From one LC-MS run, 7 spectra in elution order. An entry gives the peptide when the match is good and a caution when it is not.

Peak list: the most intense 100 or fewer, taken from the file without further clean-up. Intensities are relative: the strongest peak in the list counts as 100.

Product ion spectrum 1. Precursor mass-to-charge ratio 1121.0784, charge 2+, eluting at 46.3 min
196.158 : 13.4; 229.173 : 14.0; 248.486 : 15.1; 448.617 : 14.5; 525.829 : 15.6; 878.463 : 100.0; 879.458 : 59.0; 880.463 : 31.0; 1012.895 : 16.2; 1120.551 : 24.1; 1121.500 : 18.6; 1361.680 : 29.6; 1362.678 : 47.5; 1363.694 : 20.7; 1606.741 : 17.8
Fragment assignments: none made
Rank 1: not identified

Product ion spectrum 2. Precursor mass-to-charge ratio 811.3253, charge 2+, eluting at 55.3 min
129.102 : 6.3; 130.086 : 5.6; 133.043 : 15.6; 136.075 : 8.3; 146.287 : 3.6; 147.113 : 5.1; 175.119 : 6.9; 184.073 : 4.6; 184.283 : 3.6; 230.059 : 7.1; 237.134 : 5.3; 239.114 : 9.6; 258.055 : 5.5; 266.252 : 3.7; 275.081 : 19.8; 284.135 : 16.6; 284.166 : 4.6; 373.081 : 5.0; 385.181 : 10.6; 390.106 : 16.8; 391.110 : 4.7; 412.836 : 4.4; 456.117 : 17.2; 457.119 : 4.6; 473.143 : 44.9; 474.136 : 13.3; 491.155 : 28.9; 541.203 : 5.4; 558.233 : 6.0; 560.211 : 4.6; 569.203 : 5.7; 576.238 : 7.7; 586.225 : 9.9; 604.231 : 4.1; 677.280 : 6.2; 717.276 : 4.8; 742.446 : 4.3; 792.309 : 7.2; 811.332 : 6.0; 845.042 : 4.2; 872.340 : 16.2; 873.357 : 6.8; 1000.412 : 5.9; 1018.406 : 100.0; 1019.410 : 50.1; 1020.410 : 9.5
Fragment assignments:
133.043	a1
136.075	Y immonium
239.114	internal TH
258.055	b2-NH3
275.081	b2
284.135	y2
373.081	b3-NH3
385.181	y3
390.106	b3
391.110	b3 iso1
473.143	b4-H2O
474.136	b4-NH3
491.155	b4
576.238	a5
586.225	b5-H2O
604.231	b5
677.280	y5
792.309	y6
1000.412	y8-H2O
1018.406	y8
1019.410	y8 iso1
1020.410	y8 iso2
Rank 1: C(+57.02)NDTIPEDYETHQ
Conf.: 0.99
Close rivals: none close
Bond coverage: 8 of 12 | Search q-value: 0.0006 | From protein: Cartilage oligomeric matrix protein (COMP, P49747) | Taxon: Homo sapiens

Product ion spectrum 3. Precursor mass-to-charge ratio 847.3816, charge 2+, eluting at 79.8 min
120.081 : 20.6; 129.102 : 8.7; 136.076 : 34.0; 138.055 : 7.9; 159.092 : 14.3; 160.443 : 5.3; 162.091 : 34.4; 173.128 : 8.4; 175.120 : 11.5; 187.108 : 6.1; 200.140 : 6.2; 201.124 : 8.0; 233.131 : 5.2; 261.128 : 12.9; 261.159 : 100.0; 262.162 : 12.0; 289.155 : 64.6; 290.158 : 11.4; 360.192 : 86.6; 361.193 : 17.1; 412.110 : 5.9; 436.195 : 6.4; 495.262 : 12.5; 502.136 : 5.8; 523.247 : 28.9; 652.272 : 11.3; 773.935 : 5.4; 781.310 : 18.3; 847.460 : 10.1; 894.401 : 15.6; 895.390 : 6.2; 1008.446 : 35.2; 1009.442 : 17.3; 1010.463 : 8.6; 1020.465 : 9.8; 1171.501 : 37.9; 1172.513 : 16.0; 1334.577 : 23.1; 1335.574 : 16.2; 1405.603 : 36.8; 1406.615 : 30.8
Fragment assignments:
136.076	Y immonium
175.120	y1
261.159	a2
262.162	a2 iso1
289.155	b2
290.158	b2 iso1
360.192	b3
361.193	b3 iso1
436.195	y3
495.262	a4
523.247	b4
652.272	y5
781.310	y6
894.401	y7
1008.446	y8
1009.442	y8 iso1
1171.501	y9
1172.513	y9 iso1
1334.577	y10
1335.574	y10 iso1
1405.603	y11
1406.615	y11 iso1
Rank 1: (+26.02)-VYAYYNLEESC(+57.02)TR
Conf.: 0.80
Close rivals: none close

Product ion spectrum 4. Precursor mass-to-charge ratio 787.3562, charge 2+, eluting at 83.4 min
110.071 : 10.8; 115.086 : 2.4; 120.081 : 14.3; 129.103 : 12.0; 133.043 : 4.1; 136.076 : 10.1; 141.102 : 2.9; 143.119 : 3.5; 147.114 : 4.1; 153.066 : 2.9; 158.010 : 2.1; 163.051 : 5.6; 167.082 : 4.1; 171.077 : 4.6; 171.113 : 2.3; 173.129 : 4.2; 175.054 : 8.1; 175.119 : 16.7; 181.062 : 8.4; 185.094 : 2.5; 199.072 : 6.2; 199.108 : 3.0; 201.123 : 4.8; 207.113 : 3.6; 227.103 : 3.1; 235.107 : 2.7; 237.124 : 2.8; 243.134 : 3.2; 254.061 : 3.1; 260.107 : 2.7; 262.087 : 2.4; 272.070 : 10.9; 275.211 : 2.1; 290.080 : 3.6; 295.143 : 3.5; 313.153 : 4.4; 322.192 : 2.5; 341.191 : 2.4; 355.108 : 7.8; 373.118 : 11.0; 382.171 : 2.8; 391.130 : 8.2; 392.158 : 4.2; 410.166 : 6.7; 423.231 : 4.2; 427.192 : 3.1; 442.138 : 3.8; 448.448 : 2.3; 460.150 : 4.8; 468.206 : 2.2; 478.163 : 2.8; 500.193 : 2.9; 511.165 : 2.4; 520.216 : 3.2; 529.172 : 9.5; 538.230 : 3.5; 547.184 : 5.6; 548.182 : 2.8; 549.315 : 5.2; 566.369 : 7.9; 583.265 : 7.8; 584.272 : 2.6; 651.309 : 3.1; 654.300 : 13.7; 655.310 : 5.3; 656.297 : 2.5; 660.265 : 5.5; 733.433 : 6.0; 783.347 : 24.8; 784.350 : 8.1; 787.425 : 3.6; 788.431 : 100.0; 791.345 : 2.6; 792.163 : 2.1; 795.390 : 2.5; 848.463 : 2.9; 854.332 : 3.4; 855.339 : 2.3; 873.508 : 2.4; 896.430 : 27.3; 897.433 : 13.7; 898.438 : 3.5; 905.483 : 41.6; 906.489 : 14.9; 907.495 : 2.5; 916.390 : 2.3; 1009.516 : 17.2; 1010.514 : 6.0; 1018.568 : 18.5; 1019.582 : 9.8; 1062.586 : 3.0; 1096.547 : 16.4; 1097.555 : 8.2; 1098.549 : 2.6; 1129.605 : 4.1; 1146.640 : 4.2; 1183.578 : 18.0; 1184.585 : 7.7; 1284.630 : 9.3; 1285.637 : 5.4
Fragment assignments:
120.081	F immonium
133.043	C(cam) immonium
173.129	internal SL-CO
175.054	a1
175.119	y1
201.123	internal SL
243.134	internal LE
262.087	a2
272.070	b2-H2O
290.080	b2
322.192	y2
373.118	b3-H2O
391.130	b3
423.231	y3
460.150	b4-H2O
478.163	b4
547.184	b5-H2O
548.182	b5-H2O iso1
583.265	y4
584.272	y4 iso1
654.300	y5
660.265	b6-H2O
783.347	y6
784.350	y6 iso1
896.430	y7
897.433	y7 iso1
898.438	y7 iso2
1009.516	y8
1010.514	y8 iso1
1096.547	y9
1097.555	y9 iso1
1098.549	y9 iso2
1183.578	y10
1184.585	y10 iso1
1284.630	y11
1285.637	y11 iso1
Rank 1: (+42.01)-C(+57.02)STSSLLEAC(+57.02)TFR
Conf.: 0.85
Close rivals: none close
Bond coverage: 11 of 12 | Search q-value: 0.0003 | From protein: Serotransferrin (TF, P02787) | Taxon: Homo sapiens

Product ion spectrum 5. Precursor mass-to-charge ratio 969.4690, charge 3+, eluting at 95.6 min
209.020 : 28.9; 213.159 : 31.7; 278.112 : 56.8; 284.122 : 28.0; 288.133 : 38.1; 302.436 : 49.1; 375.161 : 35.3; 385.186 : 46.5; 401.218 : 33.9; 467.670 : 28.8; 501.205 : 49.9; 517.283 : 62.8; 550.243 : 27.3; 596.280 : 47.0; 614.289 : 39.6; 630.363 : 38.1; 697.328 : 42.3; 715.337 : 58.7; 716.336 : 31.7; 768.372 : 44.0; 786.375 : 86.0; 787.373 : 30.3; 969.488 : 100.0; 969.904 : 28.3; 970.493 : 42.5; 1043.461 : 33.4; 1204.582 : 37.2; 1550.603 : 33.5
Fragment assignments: none made
Rank 1: no peptide assigned

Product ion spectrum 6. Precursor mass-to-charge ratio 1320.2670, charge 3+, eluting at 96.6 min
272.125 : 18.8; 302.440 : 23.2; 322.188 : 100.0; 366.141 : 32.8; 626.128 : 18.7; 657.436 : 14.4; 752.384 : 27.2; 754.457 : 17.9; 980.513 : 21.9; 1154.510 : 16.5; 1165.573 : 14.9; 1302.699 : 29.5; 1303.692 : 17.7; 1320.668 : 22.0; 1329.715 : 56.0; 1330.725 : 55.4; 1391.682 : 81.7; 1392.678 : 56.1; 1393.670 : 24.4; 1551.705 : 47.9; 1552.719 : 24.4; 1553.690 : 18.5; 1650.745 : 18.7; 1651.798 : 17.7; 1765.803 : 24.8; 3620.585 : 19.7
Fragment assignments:
272.125	b3
322.188	y2
752.384	y6
980.513	y8
1165.573	y10
1391.682	y12
1392.678	y12 iso1
1393.670	y12 iso2
1551.705	y13
1552.719	y13 iso1
1553.690	b28²⁺
1765.803	y15
Rank 1: DGVGDVC(+57.02)QDDFDADKVVDKIDVC(+57.02)PENAEVTLTDFR selected as M+2
Conf.: 0.85
Close rivals: none close
Bond coverage: 9 of 34 | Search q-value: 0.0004 | From protein: Cartilage oligomeric matrix protein (COMP, P49747) | Taxon: Homo sapiens

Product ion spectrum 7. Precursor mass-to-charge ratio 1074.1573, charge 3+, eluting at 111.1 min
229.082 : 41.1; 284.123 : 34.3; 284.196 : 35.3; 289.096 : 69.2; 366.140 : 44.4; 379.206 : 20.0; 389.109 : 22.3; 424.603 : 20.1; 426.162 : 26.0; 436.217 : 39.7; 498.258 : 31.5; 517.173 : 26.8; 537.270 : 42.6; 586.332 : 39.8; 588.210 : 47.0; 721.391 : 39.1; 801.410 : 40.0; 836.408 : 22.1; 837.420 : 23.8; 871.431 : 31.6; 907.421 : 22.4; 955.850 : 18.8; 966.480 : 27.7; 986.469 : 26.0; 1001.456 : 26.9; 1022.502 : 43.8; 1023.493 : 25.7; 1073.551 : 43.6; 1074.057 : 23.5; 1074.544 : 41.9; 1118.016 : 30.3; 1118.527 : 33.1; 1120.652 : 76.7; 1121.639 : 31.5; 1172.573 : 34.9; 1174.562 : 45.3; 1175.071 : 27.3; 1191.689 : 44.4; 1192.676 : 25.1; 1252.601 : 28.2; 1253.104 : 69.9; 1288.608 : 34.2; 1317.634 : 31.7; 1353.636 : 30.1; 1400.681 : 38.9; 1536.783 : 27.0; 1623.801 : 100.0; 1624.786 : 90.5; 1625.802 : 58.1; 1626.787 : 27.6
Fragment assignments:
229.082	b2
379.206	y3
389.109	b3
436.217	y4
517.173	b4
537.270	y5
588.210	b5
721.391	y7
836.408	y8
1022.502	y9
1118.016	y18²⁺
1118.527	y18²⁺ iso1
1174.562	y19²⁺
1175.071	y19²⁺ iso1
1252.601	y21²⁺
1253.104	y21²⁺ iso1
Rank 1: (+42.01)-GEC(+57.02)QAEGVLFFQGDREWFWDLATGTMK
Conf.: 0.85
Close rivals: none close
Bond coverage: 13 of 26 | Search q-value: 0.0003 | From protein: Hemopexin (HPX, P02790) | Taxon: Homo sapiens

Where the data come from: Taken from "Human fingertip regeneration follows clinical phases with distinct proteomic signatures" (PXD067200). The sample material stems from Homo sapiens. Experimental condition: material: wound fluid; clinical group: fingertip amputation wound; treatment: silicone finger cap. The peptides result from digestion with trypsin. These spectra were measured on Q Exactive HF.